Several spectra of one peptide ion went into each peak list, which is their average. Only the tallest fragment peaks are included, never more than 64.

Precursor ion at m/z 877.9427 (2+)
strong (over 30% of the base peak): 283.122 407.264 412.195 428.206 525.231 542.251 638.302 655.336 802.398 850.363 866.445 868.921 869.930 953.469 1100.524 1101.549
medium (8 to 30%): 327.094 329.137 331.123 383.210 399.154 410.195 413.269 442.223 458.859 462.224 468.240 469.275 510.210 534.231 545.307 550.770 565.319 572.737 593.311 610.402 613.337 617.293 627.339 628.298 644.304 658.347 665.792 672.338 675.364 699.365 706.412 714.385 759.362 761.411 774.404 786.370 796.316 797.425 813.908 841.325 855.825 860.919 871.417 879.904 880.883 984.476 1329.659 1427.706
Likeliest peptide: QEAVNLFSC[Carbamidomethyl]LDAFLK, very strong
PTMs: carbamidomethylation on C9
Intensity explained: 43%
Bonds covered: 10 of 14
Stretches of unproven order: E2-A3, D11-A12, F13-K15
Identified fragments: 953.469 y8, 638.302 b6-NH3, 1100.524 y9, 655.336 b6, 428.206 b4, 868.921 prec-H2O²⁺, 407.264 y3, 525.231 b5-NH3, 866.445 y7, 802.398 b7, 542.251 b5, 550.770 y9²⁺, 627.339 a6, 593.311 y5, 706.412 y6, 871.417 b8-H2O, 774.404 a7, 410.195 b4-H2O, 329.137 b3, 462.224 internal-NLFS, 813.908 y14²⁺, 468.240 y8-H2O²⁺

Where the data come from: The sample material stems from Zea mays. Fragmentation type: CID.